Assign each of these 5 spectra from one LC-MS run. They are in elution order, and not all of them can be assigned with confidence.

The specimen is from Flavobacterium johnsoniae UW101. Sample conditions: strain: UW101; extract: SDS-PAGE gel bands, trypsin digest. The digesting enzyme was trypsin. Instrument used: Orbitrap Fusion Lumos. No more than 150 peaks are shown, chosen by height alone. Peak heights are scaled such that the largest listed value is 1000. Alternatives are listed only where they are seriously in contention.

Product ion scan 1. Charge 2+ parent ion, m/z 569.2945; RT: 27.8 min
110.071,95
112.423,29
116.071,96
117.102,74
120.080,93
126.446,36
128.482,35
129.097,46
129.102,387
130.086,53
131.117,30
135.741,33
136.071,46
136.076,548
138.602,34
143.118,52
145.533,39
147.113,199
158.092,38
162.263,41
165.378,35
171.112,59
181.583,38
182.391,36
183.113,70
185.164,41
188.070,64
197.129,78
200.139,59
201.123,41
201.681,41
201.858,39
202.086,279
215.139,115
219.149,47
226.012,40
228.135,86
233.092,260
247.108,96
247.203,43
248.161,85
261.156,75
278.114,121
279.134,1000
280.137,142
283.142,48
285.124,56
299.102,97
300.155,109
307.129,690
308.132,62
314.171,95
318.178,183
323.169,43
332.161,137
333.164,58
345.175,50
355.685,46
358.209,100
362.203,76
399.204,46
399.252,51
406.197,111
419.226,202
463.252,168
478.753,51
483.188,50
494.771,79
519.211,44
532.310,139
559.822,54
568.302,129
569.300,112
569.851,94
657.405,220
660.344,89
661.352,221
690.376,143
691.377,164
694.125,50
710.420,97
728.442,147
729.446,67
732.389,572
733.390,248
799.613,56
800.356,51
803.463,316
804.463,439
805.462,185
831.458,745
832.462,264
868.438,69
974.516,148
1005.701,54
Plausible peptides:
1. YE[Methyl]VAELTGNK, 90%
Molecular formula: C50H80N12O18 | Explained intensity: 52% | Bond coverage: 9 of 9 | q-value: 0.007 | From protein: Hypothetical lipoprotein (Fjoh_1606, A5FJI1) | Precursor neutral mass: 1136.574 Da
Annotation: y1-H2O = 129.102; y1-NH3 = 130.086; Y immonium = 136.076; int VA-CO = 143.118; y1 = 147.113; int VA = 171.112; int LT-H2O = 197.129; int LT = 215.139; y2 = 261.156; a2 = 279.134; a2 iso1 = 280.137; int VAE = 300.155; b2 = 307.129; b2 iso1 = 308.132; int E[Methyl]VA = 314.171; y3 = 318.178; b3 = 406.197; y4 = 419.226; y9-H2O++ = 478.753; y5 = 532.310; y6 = 661.352; y7 = 732.389; y7 iso1 = 733.390; y8 = 831.458; y8 iso1 = 832.462; y9 = 974.516

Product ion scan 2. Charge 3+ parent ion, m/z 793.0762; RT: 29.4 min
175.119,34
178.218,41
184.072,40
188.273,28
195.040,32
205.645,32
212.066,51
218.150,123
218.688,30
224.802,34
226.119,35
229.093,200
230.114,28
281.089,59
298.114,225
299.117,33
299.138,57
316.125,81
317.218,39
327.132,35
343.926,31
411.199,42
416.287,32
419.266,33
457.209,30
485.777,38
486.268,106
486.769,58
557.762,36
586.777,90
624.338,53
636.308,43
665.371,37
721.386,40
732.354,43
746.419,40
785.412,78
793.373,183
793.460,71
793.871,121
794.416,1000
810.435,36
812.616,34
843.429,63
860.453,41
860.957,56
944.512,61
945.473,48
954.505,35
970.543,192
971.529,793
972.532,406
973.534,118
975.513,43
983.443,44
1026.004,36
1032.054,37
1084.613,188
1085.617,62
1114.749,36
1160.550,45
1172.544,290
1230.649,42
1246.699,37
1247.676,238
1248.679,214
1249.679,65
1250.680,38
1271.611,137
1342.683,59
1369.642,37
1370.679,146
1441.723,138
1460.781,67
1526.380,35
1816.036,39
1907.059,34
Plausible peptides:
1. NNSITQTGTNVYLPQN[Deamidated]SQLRK, 60%
2. NNSITQTGTNVYLPQNSQ[Deamidated]LRK, 20%
3. anything else, 20%
The fragments leave the site open.
From protein: Endonuclease/exonuclease/phosphatase (Fjoh_0074, A5FNW0) | Precursor neutral mass: 2376.207 Da
Annotation (top candidate): b2-NH3 = 212.066; int PQ = 226.119; b2 = 229.093; int TQ = 230.114; b3-H2O = 298.114; b3-H2O iso1 = 299.117; b3 = 316.125; b4-H2O = 411.199; y8++ = 486.268; y8++ iso1 = 486.769; y10++ = 624.338; y6 = 746.419; y15++ = 860.453; y15++ iso1 = 860.957; y8-NH3 = 954.505; y8 = 971.529; y8 iso1 = 972.532; y8 iso2 = 973.534; y9 = 1084.613; y9 iso1 = 1085.617; y10-NH3 = 1230.649; y10 = 1247.676; y10 iso1 = 1248.679; y10 iso2 = 1249.679; y10 iso3 = 1250.680; y12 = 1460.781

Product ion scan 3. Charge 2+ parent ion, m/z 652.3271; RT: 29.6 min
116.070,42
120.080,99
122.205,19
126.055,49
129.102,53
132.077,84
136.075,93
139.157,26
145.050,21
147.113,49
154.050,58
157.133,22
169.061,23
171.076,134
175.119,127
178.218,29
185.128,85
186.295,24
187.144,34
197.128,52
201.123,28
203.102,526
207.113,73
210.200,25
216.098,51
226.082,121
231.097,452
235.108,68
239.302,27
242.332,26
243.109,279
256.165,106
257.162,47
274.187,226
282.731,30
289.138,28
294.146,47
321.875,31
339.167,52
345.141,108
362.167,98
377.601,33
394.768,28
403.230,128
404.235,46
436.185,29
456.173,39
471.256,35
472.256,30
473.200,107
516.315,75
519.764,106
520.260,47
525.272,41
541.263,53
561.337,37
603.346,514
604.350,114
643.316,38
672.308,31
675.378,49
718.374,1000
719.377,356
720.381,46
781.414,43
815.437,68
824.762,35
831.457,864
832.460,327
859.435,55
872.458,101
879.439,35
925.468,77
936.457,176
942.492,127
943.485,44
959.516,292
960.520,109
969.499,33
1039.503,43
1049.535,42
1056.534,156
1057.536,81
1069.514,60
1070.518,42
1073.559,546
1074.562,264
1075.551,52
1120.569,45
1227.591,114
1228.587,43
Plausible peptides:
1. SE[Methyl]NQIDSLEVR, 90%
Molecular formula: C53H90N16O22 | Explained intensity: 67% | Bond coverage: 9 of 10 | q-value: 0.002 | From protein: Glucosamine-6-phosphate deaminase (nagB, A5FB65) | Precursor neutral mass: 1302.640 Da
Annotation: y1 = 175.119; int SL = 201.123; a2 = 203.102; b2 = 231.097; int NQ = 243.109; y2-NH3 = 257.162; y2 = 274.187; b3 = 345.141; y3 = 403.230; y3 iso1 = 404.235; b4-NH3 = 456.173; y8-H2O++ = 471.256; b4 = 473.200; y4 = 516.315; y5 = 603.346; y5 iso1 = 604.350; y6 = 718.374; y6 iso1 = 719.377; y6 iso2 = 720.381; y7 = 831.457; y7 iso1 = 832.460; y8-NH3 = 942.492; y8 = 959.516; y8 iso1 = 960.520; y9-NH3 = 1056.534; y9-NH3 iso1 = 1057.536; y9 = 1073.559; y9 iso1 = 1074.562

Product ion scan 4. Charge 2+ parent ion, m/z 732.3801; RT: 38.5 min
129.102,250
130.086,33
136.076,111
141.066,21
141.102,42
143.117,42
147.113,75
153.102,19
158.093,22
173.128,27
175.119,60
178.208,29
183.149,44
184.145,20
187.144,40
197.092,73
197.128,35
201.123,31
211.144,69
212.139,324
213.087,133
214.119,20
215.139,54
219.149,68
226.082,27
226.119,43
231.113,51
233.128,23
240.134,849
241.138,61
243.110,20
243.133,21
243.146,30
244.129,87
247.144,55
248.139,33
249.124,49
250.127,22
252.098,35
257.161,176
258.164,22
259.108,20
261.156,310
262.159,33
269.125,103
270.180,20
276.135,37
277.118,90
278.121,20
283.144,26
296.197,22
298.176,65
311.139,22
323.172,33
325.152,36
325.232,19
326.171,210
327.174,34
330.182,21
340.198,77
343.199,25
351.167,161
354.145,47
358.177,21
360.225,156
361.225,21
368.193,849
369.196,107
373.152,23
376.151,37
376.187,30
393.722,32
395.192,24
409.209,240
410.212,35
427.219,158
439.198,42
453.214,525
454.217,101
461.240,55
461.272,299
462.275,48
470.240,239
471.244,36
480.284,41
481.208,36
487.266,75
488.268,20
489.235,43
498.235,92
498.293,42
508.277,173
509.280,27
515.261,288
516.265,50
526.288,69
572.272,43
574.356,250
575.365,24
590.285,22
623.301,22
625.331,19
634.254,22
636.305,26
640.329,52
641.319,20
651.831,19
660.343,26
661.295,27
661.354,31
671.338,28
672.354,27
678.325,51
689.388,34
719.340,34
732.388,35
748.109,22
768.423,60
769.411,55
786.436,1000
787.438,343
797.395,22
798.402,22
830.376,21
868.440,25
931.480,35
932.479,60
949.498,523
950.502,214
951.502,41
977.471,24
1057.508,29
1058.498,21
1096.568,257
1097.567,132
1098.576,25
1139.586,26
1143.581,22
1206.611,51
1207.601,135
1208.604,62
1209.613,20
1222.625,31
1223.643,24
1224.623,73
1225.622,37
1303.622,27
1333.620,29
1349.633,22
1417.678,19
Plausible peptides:
1. [Delta:H(2)C(2)]-VNQFYPDITVNK, 75%
2. anything else, 25%
Precursor neutral mass: 1462.746 Da
Annotation: y1-H2O = 129.102; y1-NH3 = 130.086; Y immonium = 136.076; y1 = 147.113; int TV-CO = 173.128; int IT-CO = 187.144; int IT-H2O = 197.128; int TV = 201.123; a2 = 212.139; int PD = 213.087; int VN = 214.119; int IT = 215.139; b2 = 240.134; b2 iso1 = 241.138; int NQ = 243.110; y2-H2O = 243.146; y2-NH3 = 244.129; int QF-CO = 248.139; y2 = 261.156; y2 iso1 = 262.159; int QF = 276.135; int FY-CO = 283.144; int FY = 311.139; int PDI = 326.171; int PDI iso1 = 327.174; a3 = 340.198; y3-NH3 = 343.199; b3-NH3 = 351.167; y3 = 360.225; y3 iso1 = 361.225; b3 = 368.193; b3 iso1 = 369.196; int YPD = 376.151; y7++ = 393.722; int PDIT = 427.219; int QFY = 439.198; y4 = 461.272; y4 iso1 = 462.275; a4 = 487.266; a4 iso1 = 488.268; int YPDI = 489.235; b4-NH3 = 498.235; b4 = 515.261; b4 iso1 = 516.265; int PDITV = 526.288; y5 = 574.356; int PDITVN = 640.329; b5-NH3 = 661.295; y6-NH3 = 672.354; b5 = 678.325; y6 = 689.388; y7-H2O = 768.423; y7-NH3 = 769.411; y7 = 786.436; y7 iso1 = 787.438; y8-H2O = 931.480; y8-NH3 = 932.479; y8 = 949.498; y8 iso1 = 950.502; y8 iso2 = 951.502; y9 = 1096.568; y9 iso1 = 1097.567; y9 iso2 = 1098.576; y10-H2O = 1206.611; y10-NH3 = 1207.601; y10-NH3 iso1 = 1208.604; y10-NH3 iso2 = 1209.613; y10 = 1224.623; y10 iso1 = 1225.622

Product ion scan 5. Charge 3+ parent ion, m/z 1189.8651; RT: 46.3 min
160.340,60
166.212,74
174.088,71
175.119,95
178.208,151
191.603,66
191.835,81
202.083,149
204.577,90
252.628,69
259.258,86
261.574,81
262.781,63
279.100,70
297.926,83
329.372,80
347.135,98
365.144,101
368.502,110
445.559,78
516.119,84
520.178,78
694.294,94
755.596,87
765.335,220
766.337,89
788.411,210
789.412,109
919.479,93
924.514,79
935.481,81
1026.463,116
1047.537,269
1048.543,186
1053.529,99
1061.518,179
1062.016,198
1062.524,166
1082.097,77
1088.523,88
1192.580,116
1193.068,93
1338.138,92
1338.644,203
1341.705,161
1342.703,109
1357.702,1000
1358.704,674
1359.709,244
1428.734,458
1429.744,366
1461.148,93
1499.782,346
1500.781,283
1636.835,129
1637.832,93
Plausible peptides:
1. NSYGNNDEGSFGGFPDLC[Carbamidomethyl]HAAPNVQNW[Dioxidation]LWLR, 20%
2. NSYGNNDEGSFGGFPDLC[Carbamidomethyl]HAAPNVQNWLW[Dioxidation]LR, 20%
3. anything else, 60%
The fragments leave the site open.
Precursor neutral mass: 3566.573 Da
Annotation (top candidate): a2 = 174.088; y1 = 175.119; b2 = 202.083; b3-H2O = 347.135; b3 = 365.144; int PDLC[Carbamidomethyl]HA = 694.294; y5-NH3 = 788.411; y5-NH3 iso1 = 789.412; y6 = 919.479; y7 = 1047.537; y7 iso1 = 1048.543; y17++ = 1061.518; y17++ iso1 = 1062.016; y17++ iso2 = 1062.524; y10 = 1357.702; y10 iso1 = 1358.704; y10 iso2 = 1359.709; y11 = 1428.734; y11 iso1 = 1429.744; y12 = 1499.782; y12 iso1 = 1500.781; y13 = 1636.835; y13 iso1 = 1637.832